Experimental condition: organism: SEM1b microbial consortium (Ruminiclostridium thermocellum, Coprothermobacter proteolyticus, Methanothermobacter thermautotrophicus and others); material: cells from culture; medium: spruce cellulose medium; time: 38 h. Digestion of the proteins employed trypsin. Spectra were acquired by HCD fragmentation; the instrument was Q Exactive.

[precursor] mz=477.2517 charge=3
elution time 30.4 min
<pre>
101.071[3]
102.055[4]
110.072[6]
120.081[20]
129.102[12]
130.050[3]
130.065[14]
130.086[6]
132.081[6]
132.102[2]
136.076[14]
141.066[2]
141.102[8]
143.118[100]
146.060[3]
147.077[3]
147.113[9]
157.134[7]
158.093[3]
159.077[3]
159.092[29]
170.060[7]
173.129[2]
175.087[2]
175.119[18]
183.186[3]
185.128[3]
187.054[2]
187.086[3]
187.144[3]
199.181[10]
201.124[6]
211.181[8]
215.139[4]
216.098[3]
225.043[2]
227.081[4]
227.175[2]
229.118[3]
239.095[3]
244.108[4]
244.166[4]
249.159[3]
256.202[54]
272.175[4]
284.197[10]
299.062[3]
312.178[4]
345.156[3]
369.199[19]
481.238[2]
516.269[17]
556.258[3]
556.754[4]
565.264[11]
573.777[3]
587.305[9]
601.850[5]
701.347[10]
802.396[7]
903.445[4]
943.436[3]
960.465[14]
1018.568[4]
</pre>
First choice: [+57.0215]-LLWGTTNAFGHR
Confidence: medium
Alternative assignments: none in contention
Peak labels: 175.119 [y1], 312.178 [y2], 369.199 [y3], 516.269 [y4], 587.305 [y5], 701.347 [y6], 802.396 [y7], 903.445 [y8], 960.465 [y9], 573.777 [y10++], 284.197 [b2], 158.093 [y1-NH3], 943.436 [y9-NH3], 565.264 [y10-NH3++], 143.118 [a1], 256.202 [a2], 141.066 [internal-GT-H2O], 159.077 [internal-GT], 216.098 [internal-TN], 244.108 [internal-WG], 345.156 [internal-WGT], 110.072 [imm(H)], 120.081 [imm(F)], 159.092 [imm(W)]